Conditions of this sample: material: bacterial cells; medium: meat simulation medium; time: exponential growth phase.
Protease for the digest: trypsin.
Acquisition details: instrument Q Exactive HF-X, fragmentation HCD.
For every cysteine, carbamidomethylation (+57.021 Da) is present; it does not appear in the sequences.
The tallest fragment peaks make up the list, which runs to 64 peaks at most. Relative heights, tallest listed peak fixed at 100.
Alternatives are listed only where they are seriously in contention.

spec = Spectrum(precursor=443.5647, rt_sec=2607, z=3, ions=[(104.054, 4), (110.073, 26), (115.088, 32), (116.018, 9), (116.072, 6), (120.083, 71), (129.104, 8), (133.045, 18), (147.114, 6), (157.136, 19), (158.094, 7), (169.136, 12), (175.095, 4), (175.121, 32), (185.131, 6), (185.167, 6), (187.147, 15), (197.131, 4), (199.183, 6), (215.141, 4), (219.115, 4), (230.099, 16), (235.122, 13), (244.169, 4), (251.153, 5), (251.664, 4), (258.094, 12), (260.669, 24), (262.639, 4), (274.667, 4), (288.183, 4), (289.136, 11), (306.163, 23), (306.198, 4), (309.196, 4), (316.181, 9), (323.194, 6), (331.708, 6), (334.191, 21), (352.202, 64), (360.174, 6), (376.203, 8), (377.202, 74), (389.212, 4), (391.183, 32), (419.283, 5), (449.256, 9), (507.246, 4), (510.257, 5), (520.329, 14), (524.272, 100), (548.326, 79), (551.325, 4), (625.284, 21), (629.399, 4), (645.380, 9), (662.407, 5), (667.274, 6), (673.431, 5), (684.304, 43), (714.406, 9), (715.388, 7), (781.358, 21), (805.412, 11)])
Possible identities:
* TLHPVPCFAMR 99%
Modifications: only the fixed ones
Elemental formula: C59H93N17O14S2
Calculated mass: 1327.6529 Da
Mass error: +14.5 ppm
Bonds covered: 9 of 10
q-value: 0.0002
Precursor neutral mass: 1327.672 Da
Order not fixed by the main ion series: T1-L2
Peak annotations: {"104.05": "immonium M", "110.07": "immonium H", "120.08": "immonium F", "133.05": "immonium C(cam)", "158.09": "y1-NH3", "175.12": "y1", "187.15": "a2", "197.13": "b2-H2O", "215.14": "b2", "219.12": "int. FA", "230.10": "int. PC-CO", "235.12": "int. HP", "251.15": "int. LH", "258.09": "int. PC", "262.64": "y4 2+", "274.67": "b5 2+", "289.14": "y2-NH3", "306.16": "y2", "323.19": "b6 2+", "334.19": "b3-H2O", "352.20": "b3", "360.17": "y3-NH3", "377.20": "y3", "391.18": "y6 2+", "449.26": "b4", "507.25": "y4-NH3", "520.33": "a5", "524.27": "y4", "548.33": "b5", "645.38": "b6", "667.27": "y5-NH3", "684.30": "y5", "781.36": "y6", "805.41": "b7"}